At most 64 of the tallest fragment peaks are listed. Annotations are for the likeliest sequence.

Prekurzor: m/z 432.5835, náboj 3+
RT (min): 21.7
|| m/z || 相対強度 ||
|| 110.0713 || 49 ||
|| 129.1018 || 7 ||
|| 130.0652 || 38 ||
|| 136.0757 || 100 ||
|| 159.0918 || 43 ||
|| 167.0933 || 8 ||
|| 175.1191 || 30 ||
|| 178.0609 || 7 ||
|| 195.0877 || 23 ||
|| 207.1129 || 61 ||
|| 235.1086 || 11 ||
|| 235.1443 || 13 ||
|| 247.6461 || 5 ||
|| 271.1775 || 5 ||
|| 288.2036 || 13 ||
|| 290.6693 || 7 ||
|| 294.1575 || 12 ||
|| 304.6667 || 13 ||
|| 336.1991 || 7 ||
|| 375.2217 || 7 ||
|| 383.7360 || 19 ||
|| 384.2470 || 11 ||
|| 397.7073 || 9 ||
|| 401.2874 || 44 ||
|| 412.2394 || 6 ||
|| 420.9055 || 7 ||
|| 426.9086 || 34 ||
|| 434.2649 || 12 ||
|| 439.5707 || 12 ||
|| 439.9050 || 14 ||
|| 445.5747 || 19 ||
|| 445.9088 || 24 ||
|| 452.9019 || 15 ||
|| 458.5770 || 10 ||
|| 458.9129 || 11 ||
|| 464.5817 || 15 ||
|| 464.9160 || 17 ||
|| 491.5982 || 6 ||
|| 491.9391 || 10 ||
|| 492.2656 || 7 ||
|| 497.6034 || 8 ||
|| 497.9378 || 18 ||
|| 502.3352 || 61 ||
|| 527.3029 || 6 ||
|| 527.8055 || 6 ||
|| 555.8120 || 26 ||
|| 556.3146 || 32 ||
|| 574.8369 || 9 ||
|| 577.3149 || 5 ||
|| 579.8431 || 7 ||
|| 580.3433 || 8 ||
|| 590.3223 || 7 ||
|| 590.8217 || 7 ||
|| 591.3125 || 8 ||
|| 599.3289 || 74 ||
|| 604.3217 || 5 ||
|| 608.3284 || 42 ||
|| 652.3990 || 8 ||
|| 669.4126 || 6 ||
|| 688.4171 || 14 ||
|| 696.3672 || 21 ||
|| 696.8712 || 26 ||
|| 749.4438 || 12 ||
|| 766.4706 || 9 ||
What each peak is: y1 (175.12), y2 (288.20), y3 (401.29), y4 (502.34), y5 (688.42), y9++ (579.84), b4++ (247.65), b5 (608.33), b5++ (304.67), b6++ (397.71), y2-NH3 (271.18), y5-NH3++ (336.20), b3-H2O (375.22), b5-H2O (590.32), p-NH3+++ (426.91), H immonium (110.07), W immonium (159.09), y9++ M+1 (580.34)
Rank 1: HRVTNWTLLR
How sure: confident
PTMs: none; Theoretical neutral mass: 1294.7258 Da; Precursor mass error: +2.2 ppm; Share of listed intensity explained: 34%; Protein: Sulfatase (Amuc_1755, B2UML7); Species: Akkermansia muciniphila

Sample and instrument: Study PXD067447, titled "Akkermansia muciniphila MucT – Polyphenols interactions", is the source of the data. Sampled organism(s): Akkermansia muciniphila ATCC BAA-835. Sample details: strain: MucT (ATCC BAA-835); material: cells; medium: basal medium; treatment: vehicle control; time: 21 h. Peptides were generated by digestion with trypsin. Mass spectrometer Orbitrap Exploris 480, fragmentation HCD.